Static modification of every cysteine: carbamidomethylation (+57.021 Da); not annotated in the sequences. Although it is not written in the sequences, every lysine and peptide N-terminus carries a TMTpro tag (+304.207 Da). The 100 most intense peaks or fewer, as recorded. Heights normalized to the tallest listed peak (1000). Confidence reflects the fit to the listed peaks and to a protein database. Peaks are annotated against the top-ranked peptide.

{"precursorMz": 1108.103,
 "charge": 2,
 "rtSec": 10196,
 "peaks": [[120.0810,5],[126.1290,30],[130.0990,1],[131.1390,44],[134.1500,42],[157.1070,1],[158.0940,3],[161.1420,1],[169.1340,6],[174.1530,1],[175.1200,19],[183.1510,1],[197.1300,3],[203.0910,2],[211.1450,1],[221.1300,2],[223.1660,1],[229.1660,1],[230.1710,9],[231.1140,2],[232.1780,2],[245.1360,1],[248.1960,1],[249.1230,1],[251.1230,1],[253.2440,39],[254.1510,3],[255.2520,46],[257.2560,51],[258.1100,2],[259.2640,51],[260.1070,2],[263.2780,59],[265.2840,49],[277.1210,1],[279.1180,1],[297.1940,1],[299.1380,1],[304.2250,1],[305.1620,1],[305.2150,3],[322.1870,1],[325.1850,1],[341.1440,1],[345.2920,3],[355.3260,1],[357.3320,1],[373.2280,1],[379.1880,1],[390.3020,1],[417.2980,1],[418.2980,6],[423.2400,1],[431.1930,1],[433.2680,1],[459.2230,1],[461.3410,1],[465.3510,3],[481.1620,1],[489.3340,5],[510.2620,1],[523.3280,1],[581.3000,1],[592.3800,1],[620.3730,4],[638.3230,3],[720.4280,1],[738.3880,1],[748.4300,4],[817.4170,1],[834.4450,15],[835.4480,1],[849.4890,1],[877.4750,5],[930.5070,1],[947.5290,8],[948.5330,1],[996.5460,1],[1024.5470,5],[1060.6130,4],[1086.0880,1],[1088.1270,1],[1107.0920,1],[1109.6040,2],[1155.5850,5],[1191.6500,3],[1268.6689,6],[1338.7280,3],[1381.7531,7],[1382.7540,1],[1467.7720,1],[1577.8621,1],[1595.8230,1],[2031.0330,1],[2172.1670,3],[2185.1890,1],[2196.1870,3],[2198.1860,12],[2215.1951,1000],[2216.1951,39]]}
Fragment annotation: 120.08 [immonium F]; 126.13 [reporter]; 131.14 [reporter]; 134.15 [reporter]; 157.11 [y(1)-H2O]; 158.09 [y(1)-NH3]; 175.12 [y(1)]; 305.16 [y(2)-NH3]; 305.22 [tag ion]; 322.19 [y(2)]; 390.30 [a(1)]; 418.30 [b(1)]; 423.24 [y(3)]; 461.34 [a(2)]; 489.33 [b(2)]; 510.26 [y(4)]; 581.30 [y(5)]; 592.38 [a(3)]; 620.37 [b(3)]; 638.32 [y(6)]; 748.43 [b(4)]; 817.42 [y(8)-NH3]; 834.45 [y(8)]; 835.45 [y(8)+i]; 877.48 [b(5)]; 930.51 [y(9)-NH3]; 947.53 [y(9)]; 948.53 [y(9)+i]; 996.55 [a(6)]; 1024.55 [b(6)]; 1060.61 [y(10)]; 1155.59 [b(7)]; 1191.65 [y(11)]; 1268.67 [b(8)]; 1338.73 [y(12)]; 1381.75 [b(9)]; 1382.75 [b(9)+i]; 1467.77 [y(13)]; 1577.86 [b(11)]; 1595.82 [y(14)]; 2215.20 [parent]; 2216.20 [parent+i]
Hits:
- LAMQEFMILPVGASTFR, 0.60

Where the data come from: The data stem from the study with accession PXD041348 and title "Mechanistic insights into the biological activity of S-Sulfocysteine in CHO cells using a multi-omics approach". Organism(s): Cricetulus griseus. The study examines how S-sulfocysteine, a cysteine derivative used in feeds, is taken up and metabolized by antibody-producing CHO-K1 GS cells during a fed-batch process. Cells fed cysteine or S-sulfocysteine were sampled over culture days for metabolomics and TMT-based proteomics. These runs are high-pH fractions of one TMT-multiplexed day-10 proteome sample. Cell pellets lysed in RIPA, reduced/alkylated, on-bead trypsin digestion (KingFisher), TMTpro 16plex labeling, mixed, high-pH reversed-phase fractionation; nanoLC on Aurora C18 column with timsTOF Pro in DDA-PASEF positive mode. Sample details: run type: fraction series; strain: CHO-K1 GS; material: cells; extract: tryptic peptides, high pH reversed-phase fraction; fraction: fraction 4. Enzymatic digestion was performed using trypsin. MS used: timsTOF Pro.